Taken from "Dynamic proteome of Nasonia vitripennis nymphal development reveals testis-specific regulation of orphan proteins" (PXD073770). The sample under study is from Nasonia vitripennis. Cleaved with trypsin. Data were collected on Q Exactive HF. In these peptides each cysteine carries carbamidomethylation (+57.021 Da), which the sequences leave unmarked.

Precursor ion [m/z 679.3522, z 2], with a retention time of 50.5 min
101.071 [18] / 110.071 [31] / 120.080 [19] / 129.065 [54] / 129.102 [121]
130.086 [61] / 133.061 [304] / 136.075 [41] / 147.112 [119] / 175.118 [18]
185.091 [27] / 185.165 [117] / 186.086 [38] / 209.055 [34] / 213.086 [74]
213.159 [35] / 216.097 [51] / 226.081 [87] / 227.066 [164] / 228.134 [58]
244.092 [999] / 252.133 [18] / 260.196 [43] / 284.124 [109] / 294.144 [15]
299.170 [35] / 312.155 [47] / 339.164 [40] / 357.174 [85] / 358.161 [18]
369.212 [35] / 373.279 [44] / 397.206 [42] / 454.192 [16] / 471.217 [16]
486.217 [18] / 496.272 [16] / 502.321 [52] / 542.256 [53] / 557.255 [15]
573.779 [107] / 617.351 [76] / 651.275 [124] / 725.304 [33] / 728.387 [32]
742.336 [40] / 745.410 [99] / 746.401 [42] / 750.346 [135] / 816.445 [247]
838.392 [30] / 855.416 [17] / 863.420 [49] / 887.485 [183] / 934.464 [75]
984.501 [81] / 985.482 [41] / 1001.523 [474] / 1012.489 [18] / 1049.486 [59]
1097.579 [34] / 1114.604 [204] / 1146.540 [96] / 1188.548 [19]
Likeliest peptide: DQINAAQDELIK
Match confidence: confident, 99%
Modifications: none
Elemental formula: C57H96N16O22
Calculated monoisotopic mass: 1356.6885 Da
Precursor error: +1.0 ppm
From protein: Fructose-bisphosphate aldolase (100118253, A0A7M7Q3V4)
Position in protein: 321-332
Peak labels: 147.112 [y_1], 260.196 [y_2], 373.279 [y_3], 502.321 [y_4], 617.351 [y_5], 745.410 [y_6], 816.445 [y_7], 887.485 [y_8], 1001.523 [y_9], 1114.604 [y_10], 244.092 [b_2], 357.174 [b_3], 471.217 [b_4], 542.256 [b_5], 129.102 [y_1-18], 130.086 [y_1-17], 728.387 [y_6-17], 984.501 [y_9-17], 1097.579 [y_10-17], 226.081 [b_2-18], 227.066 [b_2-17], 339.164 [b_3-18], 454.192 [b_4-17], 216.097 [a_2], 186.086 [int. NA], 228.134 [int. IN], 299.170 [int. INA], 358.161 [int. DEL], 486.217 [int. QDEL], 101.071 [imm. Q]